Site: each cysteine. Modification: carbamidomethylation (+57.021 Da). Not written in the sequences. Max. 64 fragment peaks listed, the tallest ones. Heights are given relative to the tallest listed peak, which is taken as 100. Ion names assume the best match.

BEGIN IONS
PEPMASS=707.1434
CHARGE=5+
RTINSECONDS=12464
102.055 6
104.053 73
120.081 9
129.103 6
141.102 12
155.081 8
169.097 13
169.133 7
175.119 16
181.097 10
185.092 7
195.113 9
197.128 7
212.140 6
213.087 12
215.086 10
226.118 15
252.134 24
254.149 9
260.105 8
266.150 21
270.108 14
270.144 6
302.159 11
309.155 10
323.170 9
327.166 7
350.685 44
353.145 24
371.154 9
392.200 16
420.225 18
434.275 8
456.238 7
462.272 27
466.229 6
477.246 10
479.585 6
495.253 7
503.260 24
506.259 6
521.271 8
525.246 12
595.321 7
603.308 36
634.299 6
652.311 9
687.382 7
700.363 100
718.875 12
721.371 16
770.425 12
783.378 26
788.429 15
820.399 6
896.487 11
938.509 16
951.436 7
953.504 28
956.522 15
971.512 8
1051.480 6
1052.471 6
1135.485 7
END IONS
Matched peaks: 175.119 is y1, 506.259 is y4, 603.308 is y5, 302.159 is y5 2+, 700.363 is y6, 350.685 is y6 2+, 1051.480 is y9, 260.105 is b3, 525.246 is b6, 721.371 is b8, 392.200 is y7-H3PO4 2+, 896.487 is y8-H3PO4, 953.504 is y9-H3PO4, 718.875 is y14-H3PO4 2+, 141.102 is PA-CO internal, 155.081 is PG internal, 169.097 is PA internal, 169.133 is PV-CO internal, 185.092 is PD-CO internal, 195.113 is PP internal, 197.128 is PV internal, 213.087 is PD internal, 226.118 is PAG internal, 252.134 is PPG internal, 266.150 is PPA internal, 270.108 is PDG internal, 270.144 is TPA internal, 323.170 is APPG internal, 327.166 is PAGT internal, 371.154 is PDGT internal, 420.225 is PAPPG internal, 462.272 is PPAPV internal, 495.253 is PAGTPA internal, 521.271 is PPGPAT internal, 102.055 is imm E, 104.053 is imm M
Top candidate: GAMPPAPVPAGTPAPPGPATMMPDGTLGLT[+79.9663]PPTTER
Match confidence: fairly high
Modified residues: phosphorylation on T30
Molecular formula: C151H244N39O50PS3
Monoisotopic mass: 3530.6649 Da
Precursor error: +4.4 ppm
Explained intensity: 69%
Backbone bonds with an ion: 8 of 35

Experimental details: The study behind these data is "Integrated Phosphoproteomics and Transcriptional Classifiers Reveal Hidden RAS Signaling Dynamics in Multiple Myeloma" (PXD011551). Taxon: Homo sapiens. Recorded for this sample: health: multiple myeloma; strain: MM.1S; extract: phosphopeptide enrichment (Fe3+-IMAC). Enzymatic digestion was performed using trypsin. Instrument: Q Exactive Plus (fragmentation by HCD).